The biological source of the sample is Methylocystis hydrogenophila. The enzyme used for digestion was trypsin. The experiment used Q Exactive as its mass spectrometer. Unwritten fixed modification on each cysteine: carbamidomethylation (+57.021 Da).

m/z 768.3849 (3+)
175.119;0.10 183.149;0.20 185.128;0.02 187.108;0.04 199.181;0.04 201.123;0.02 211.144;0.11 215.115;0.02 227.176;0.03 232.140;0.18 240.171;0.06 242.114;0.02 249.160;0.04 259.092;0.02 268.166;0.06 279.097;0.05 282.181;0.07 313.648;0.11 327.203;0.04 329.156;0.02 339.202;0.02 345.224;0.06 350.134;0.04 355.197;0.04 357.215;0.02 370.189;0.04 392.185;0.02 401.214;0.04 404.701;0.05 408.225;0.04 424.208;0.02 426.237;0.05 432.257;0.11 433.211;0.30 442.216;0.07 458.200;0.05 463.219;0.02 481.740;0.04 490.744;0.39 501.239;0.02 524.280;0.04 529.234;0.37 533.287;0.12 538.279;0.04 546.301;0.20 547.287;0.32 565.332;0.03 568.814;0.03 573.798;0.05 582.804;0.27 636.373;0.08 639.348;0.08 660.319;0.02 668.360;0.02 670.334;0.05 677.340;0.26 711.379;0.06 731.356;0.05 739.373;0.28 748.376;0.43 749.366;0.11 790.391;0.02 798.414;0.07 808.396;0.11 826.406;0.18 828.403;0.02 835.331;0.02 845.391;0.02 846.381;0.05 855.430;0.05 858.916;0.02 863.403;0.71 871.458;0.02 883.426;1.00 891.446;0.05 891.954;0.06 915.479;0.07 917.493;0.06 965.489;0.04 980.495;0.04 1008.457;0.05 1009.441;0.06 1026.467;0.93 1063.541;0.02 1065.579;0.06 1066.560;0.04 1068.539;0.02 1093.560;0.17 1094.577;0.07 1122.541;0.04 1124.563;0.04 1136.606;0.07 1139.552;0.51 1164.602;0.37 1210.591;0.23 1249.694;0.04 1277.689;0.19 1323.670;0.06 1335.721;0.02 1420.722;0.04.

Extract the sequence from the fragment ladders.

Precursor record: m/z 768.3849 | charge 3+ | neutral mass 2302.133 Da.

Starting from water plus a proton (19.018), the y series reads from the C-terminus:
y1 175.119: +156.101 = R
y2 232.140: +57.021 = G
y3 345.224: +113.084 = L/I
y4 432.257: +87.033 = S
y5 546.301: +114.044 = N
y6 677.340: +131.039 = M
y7 748.376: +71.036 = A
y8 863.403: +115.027 = D
y9 1026.467: +163.064 = Y
y10 1139.552: +113.085 = L/I
y11 1210.591: +71.039 = A
y12 1323.670: +113.079 = L/I
y13 1420.722: +97.052 = P
From the final y ion to the full peptide (MH+): 882.42 = an unread stretch

Stepping through the b ions from the N-terminus, beginning from a proton (1.007):
b(n) 329.156: +328.149 = an unread stretch
b(n) 458.200: +129.044 = E
b(n) 529.234: +71.034 = A
b(n) 739.373: +210.139 = a gap that may be L/I + P (this step gives no order)
b(n) 826.406: +87.033 = S
b(n) 883.426: +57.020 = G
b(n) 1093.560: +210.134 = a gap that may be L/I + P (this step gives no order)
b(n) 1164.602: +71.042 = A
b(n) 1277.689: +113.087 = L/I

Combined: <gap 328.149>EA<gap 210.139>SGPLALYDAMNSLGR. These steps give only the mass of each gap. I and L are not distinguished.

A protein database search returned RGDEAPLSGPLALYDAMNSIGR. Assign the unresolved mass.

Gap 328.149 -> RGD (328.150)
Gap 210.139 -> PL (210.137)
Its calculated mass is 2302.138 Da, and the precursor gives 2302.133.

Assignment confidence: almost certain, 99%
Explained peaks: 175.119 [y1], 232.140 [y2], 345.224 [y3], 432.257 [y4], 546.301 [y5], 677.340 [y6], 748.376 [y7], 863.403 [y8], 1026.467 [y9], 1139.552 [y10], 1210.591 [y11], 1323.670 [y12], 1420.722 [y13], 329.156 [b3], 458.200 [b4], 529.234 [b5], 313.648 [b6²⁺], 739.373 [b7], 370.189 [b7²⁺], 826.406 [b8], 883.426 [b9], 442.216 [b9²⁺], 490.744 [b10²⁺], 1093.560 [b11], 547.287 [b11²⁺], 1164.602 [b12], 582.804 [b12²⁺], 1277.689 [b13], 639.348 [b13²⁺], 215.115 [y2-NH3], 660.319 [y6-NH3], 731.356 [y7-NH3], 845.391 [y8-H2O], 846.381 [y8-NH3], 1008.457 [y9-H2O], 1009.441 [y9-NH3], 808.396 [b8-H2O], 404.701 [b8-H2O²⁺], 433.211 [b9-H2O²⁺], 481.740 [b10-H2O²⁺], 538.279 [b11-H2O²⁺], 573.798 [b12-H2O²⁺], 501.239 [a5], 711.379 [a7], 798.414 [a8], 855.430 [a9], 1136.606 [a12], 1249.694 [a13], 183.149 [PL-CO internal], 185.128 [LA internal], 201.123 [LS internal], 211.144 [PL internal], 242.114 [SGP internal], 268.166 [GPL internal], 279.097 [YD internal], 282.181 [APL internal], 339.202 [GPLA internal], 350.134 [YDA internal], 355.197 [PLSG internal], 392.185 [LYD internal], 463.219 [ALYD internal], 565.332 [PLSGPL internal]